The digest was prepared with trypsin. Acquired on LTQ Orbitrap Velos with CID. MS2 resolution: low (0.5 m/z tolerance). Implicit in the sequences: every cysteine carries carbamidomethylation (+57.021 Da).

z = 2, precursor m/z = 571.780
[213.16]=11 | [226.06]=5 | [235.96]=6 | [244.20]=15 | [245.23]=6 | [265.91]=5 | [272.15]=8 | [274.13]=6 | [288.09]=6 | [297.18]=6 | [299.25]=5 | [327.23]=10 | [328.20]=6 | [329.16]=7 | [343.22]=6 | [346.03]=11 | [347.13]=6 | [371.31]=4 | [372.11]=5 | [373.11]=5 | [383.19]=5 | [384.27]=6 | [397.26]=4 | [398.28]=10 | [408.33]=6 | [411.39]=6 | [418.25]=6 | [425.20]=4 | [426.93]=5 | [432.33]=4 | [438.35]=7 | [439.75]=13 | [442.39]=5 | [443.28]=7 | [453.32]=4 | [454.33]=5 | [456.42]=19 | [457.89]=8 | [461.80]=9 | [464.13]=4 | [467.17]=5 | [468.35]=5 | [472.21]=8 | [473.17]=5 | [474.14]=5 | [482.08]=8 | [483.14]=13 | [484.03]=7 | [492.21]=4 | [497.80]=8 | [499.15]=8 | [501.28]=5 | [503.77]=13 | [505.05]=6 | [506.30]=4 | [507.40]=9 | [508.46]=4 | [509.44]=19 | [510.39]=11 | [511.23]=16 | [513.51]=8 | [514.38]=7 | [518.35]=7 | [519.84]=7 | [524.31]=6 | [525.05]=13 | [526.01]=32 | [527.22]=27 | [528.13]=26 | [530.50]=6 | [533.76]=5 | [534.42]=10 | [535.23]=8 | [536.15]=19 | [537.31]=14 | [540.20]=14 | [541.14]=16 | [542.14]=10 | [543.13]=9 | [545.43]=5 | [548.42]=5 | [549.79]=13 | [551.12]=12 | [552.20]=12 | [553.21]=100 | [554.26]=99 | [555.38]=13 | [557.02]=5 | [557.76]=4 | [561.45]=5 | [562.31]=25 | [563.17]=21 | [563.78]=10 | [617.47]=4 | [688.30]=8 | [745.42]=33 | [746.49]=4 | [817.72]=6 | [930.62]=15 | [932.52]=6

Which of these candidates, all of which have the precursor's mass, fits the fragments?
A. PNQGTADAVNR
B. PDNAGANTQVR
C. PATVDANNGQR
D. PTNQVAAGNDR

Answer B: PDNAGANTQVR. Totals of matched b and y ions: 4 for A, 12 for B, 3 for C and 2 for D.

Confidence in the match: 99%
Annotation:
y2 274.13
y5 617.47
y6 688.30
y7 745.42
y9 930.62
b2 213.16
b3 327.23
b4 398.28
b6 526.01
a3 299.25
y7 iso1 746.49